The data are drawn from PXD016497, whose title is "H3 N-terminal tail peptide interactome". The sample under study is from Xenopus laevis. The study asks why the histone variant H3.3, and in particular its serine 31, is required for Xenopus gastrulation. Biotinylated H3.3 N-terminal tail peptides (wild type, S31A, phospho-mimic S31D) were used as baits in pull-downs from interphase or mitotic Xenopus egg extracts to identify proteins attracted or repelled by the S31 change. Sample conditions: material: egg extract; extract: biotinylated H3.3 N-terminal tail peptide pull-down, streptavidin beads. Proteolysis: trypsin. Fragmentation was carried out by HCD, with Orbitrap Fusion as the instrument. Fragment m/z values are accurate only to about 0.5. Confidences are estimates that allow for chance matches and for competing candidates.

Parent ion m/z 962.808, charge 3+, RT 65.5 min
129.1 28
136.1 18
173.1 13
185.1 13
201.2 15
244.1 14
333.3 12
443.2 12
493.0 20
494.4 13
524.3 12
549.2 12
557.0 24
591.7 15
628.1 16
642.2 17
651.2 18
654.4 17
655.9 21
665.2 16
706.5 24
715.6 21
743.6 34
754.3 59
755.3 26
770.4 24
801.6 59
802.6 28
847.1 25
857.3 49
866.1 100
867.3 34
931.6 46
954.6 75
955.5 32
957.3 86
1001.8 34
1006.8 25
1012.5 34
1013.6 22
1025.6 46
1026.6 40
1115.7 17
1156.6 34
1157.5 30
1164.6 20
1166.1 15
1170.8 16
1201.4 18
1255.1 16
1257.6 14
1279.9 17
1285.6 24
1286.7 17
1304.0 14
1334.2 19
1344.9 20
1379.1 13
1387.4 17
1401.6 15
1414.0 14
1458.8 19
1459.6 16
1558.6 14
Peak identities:
| m/z | ion |
|---|---|
| 524.3 | y4 |
| 754.3 | y6 |
| 867.3 | y7 |
| 954.6 | y8 |
| 1025.6 | y9 |
| 1156.6 | y10 |
| 1285.6 | y11 |
| 1558.6 | y14 |
| 1006.8 | y18++ |
| 1166.1 | y20++ |
| 1387.4 | y24++ |
| 201.2 | b2 |
| 443.2 | b4 |
| 1012.5 | b8 |
| 715.6 | b12++ |
| 801.6 | b14++ |
| 866.1 | b15++ |
| 931.6 | b16++ |
| 244.1 | y2-H2O |
| 706.5 | b12-H2O++ |
| 1001.8 | b18-H2O++ |
| 173.1 | a2 |
| 1255.1 | b22-NH3++ or b22-H2O++ |
| 136.1 | immonium Y |
| 755.3 | y6 isotope |
| 955.5 | y8 isotope |
| 1013.6 | b8 isotope |
| 1157.5 | y10 isotope |
| 1286.7 | y11 isotope |
Peptide: LSELLRYHTSQTGDEMASLTEYVSR, 0.90
Chemical formula: C123H196N34O44S | Calculated monoisotopic mass: 2885.3865 Da | Cleavages seen: 15 of 24 | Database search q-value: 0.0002 | Precursor neutral mass: 2885.402 Da